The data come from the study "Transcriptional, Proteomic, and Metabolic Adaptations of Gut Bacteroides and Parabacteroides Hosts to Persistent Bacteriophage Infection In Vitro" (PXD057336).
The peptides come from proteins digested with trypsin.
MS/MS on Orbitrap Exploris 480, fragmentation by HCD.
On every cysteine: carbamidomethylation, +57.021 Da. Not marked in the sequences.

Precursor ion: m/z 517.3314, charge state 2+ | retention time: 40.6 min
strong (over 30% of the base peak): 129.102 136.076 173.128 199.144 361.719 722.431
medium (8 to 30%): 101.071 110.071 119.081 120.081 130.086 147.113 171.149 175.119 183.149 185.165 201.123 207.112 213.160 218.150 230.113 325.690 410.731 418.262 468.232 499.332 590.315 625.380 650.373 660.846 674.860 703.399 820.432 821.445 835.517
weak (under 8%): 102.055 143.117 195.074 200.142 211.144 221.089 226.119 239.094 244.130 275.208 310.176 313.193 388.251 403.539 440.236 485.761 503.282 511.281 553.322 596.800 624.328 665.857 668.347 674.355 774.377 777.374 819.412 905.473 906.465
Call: VVLPPQKPR
Reliability: 98%
Could also be: none found
Modified residues: none; Molecular formula: C48H84N14O11; Precursor error: +3.7 ppm; Matched intensity: 30%; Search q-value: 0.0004; Order taken from the database: P5-P8
What each peak is:
101.071	Imm-Q
171.149	a2
175.119	y1
199.144	b2
313.193	y5++
361.719	y6++
418.262	y7++
625.380	y5
722.431	y6
835.517	y7